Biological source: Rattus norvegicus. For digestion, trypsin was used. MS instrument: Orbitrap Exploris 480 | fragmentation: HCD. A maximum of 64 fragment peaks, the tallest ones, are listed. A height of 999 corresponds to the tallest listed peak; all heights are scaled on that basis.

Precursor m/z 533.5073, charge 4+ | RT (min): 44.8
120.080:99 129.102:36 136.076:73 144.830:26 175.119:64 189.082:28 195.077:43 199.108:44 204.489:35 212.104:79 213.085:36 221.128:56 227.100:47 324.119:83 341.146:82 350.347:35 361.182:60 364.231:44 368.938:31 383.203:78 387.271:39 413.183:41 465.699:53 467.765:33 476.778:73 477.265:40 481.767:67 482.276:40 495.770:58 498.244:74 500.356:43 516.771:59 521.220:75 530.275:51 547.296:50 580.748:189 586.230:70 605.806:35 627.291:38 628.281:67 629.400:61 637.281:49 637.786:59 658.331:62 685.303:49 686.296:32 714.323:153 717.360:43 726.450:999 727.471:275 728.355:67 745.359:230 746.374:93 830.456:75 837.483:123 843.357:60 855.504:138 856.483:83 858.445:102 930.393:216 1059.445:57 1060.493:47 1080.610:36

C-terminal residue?
Arginine (R).

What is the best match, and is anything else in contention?
RPEFQSLLTESESEHGER
Confidence: near certain

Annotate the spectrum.
ion	m/z
y1	175.119
y3	361.182
y4	498.244
y5	627.291
y6	714.323
y7	843.357
y8	930.393
y8++	465.699
y9	1059.445
y10++	580.748
y11++	637.281
b3	383.203
b4	530.275
b5	658.331
b6	745.359
b7	858.445
y7-H2O++	413.183
y9-H2O++	521.220
y11-H2O++	628.281
y12-NH3++	685.303
b8-H2O++	477.265
a7	830.456
imm F	120.080
y11++ M+1	637.786
Probable second peptide in the scan: NPEPELLVR, charge 2, m/z 533.80; its peaks: b2 212.104, b3 341.146, y3 387.271, y4 500.356, y5 629.400, y6 726.450